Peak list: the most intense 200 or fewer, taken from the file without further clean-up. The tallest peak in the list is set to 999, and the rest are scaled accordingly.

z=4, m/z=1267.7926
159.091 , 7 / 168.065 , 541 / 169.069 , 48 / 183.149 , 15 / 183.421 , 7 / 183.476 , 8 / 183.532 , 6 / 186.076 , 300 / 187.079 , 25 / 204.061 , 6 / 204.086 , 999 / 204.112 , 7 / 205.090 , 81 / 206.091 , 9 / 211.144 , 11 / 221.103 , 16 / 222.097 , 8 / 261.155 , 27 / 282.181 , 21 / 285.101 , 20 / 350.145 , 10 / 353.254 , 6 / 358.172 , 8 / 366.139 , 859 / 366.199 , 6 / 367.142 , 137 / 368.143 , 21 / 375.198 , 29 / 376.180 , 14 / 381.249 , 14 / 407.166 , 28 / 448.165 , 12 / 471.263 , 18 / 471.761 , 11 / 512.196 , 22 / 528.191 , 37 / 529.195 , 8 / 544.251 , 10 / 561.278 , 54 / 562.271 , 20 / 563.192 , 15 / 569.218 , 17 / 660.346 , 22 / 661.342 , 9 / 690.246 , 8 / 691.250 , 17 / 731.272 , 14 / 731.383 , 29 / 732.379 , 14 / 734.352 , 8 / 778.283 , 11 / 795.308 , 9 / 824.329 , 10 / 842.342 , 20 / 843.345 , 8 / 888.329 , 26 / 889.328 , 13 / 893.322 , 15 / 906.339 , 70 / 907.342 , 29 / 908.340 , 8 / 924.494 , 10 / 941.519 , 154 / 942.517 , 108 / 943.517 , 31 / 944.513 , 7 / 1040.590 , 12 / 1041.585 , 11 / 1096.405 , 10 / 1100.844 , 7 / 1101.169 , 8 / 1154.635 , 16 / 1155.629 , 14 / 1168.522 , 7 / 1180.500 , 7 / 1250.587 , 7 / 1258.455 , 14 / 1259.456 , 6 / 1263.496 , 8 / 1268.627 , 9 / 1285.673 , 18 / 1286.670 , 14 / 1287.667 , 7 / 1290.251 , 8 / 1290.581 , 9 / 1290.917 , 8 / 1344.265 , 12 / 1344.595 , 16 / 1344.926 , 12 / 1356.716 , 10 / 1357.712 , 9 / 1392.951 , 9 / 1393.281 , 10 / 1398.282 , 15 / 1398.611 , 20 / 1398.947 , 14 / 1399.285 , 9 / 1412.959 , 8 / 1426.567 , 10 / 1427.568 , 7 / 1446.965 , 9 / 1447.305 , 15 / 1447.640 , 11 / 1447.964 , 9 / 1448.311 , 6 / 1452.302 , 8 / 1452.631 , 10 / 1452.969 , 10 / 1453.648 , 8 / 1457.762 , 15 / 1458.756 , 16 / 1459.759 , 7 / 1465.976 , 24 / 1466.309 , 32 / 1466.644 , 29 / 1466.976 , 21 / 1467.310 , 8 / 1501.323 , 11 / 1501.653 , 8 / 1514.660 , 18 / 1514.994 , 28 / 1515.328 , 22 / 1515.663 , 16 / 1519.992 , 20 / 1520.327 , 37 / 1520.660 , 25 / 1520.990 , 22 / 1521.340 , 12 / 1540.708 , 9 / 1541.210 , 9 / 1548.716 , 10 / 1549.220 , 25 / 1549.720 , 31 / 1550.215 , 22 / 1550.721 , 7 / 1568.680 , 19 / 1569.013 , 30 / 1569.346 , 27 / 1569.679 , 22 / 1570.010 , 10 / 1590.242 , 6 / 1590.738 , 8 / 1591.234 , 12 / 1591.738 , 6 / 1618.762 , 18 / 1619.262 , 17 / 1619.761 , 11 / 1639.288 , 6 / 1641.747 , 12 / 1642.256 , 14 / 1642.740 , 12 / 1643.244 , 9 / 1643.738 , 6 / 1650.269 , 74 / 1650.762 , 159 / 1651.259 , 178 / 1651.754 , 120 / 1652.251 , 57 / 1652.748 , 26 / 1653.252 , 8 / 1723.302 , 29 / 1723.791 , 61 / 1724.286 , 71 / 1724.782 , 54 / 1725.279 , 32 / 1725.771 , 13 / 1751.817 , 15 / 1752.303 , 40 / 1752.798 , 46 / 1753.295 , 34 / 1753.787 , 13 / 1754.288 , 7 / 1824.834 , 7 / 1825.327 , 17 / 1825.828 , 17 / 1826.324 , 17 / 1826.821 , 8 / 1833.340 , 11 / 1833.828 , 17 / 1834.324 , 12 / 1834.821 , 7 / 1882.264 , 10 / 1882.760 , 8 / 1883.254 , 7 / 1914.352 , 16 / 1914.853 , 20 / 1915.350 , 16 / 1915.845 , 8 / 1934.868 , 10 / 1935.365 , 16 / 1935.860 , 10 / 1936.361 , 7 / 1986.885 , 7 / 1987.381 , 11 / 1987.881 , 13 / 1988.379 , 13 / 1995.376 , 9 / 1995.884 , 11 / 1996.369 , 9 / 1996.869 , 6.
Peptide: M[+15.9949]HYDQSQPPYYN[+1971.7189]VTAMNVPIAVWNGGK
Chance of being right: 0.90
Elemental formula: C215H327N41O95S2
Monoisotopic mass: 5067.1459 Da
Matched intensity: 72%
Cleavages seen: 17 of 26
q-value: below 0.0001
Residues the ladder does not order: M1-H2, P8-Y11, N12-V13, T14-A15, P19-I20, G25-K27
Ions assigned: 168.065: oxonium HexNAc-2H2O, 169.069: oxonium HexNAc-2H2O 13C, 183.149: internal-PI-CO, 186.076: oxonium HexNAc-H2O, 187.079: oxonium HexNAc-H2O 13C, 204.086: oxonium HexNAc, 205.090: oxonium HexNAc 13C, 206.091: oxonium HexNAc 13C2, 211.144: internal-PI, 221.103: b2-CH4SO, 261.155: y3, 282.181: internal-PIA, 285.101: b2, 366.139: oxonium HexHexNAc, 367.142: oxonium HexHexNAc 13C, 368.143: oxonium HexHexNAc 13C2, 375.198: y4, 381.249: internal-VPIA, 448.165: b3, 471.263: y9^2, 471.761: y9^2 13C, 512.196: oxonium HexHexNAcFuc, 528.191: oxonium Hex2HexNAc, 529.195: oxonium Hex2HexNAc 13C, 544.251: y5-NH3, 561.278: y5, 563.192: b4, 660.346: y6, 691.250: b5, 731.383: y7, 734.352: internal-PPYYNV, 778.283: b6, 842.342: b7-CH4SO, 843.345: b7-CH4SO 13C, 888.329: b7-H2O, 889.328: b7-H2O 13C, 906.339: b7, 907.342: b7 13C, 908.340: b7 13C2, 941.519: y9, 942.517: y9 13C, 943.517: y9 13C2, 944.513: y9 13C3, 1040.590: y10, 1041.585: y10 13C, 1154.635: y11, 1155.629: y11 13C, 1285.673: y12, 1286.670: y12 13C, 1287.667: y12 13C2, 1426.567: b11, 1427.568: b11 13C, 1457.762: y14, 1458.756: y14 13C, 1459.759: y14 13C2, 1650.269: Y1^2, 1650.762: Y1^2 13C, 1651.259: Y1^2 13C2, 1651.754: Y1^2 13C3, 1723.302: Y1+Fuc^2, 1723.791: Y1+Fuc^2 13C, 1724.286: Y1+Fuc^2 13C2, 1724.782: Y1+Fuc^2 13C3

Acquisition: enzyme=trypsin. Which fragmentation method? HCD.